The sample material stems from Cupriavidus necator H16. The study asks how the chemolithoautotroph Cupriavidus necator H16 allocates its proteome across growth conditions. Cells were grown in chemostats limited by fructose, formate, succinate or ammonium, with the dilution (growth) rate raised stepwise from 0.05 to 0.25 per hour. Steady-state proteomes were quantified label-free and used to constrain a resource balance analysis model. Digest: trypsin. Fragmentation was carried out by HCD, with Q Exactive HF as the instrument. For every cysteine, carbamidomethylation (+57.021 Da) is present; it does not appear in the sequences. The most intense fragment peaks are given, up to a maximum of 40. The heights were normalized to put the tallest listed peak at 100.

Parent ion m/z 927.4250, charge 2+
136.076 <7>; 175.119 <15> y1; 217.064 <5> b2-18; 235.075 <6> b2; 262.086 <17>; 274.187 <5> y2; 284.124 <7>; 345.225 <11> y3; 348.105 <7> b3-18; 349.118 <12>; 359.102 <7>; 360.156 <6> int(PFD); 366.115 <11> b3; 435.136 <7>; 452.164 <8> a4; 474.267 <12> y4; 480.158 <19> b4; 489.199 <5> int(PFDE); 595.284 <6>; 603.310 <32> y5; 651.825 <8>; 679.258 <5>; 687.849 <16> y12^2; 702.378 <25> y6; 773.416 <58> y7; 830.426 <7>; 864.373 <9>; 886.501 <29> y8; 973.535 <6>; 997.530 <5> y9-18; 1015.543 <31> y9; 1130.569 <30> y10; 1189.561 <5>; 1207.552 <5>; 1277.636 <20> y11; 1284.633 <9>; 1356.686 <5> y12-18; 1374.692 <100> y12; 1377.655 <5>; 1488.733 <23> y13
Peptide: M(ox)SMNPFDEIAVEEAVR (secure, 98%)
Modifications: oxidation on M1; Chemical formula: C78H124N20O28S2; Monoisotopic mass: 1852.8335 Da; Precursor error: +1.0 ppm; Intensity explained: 80%; Backbone bonds with an ion: 14 of 15; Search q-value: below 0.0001; Species: Cupriavidus necator; Residues whose order the peaks leave open: M1-S2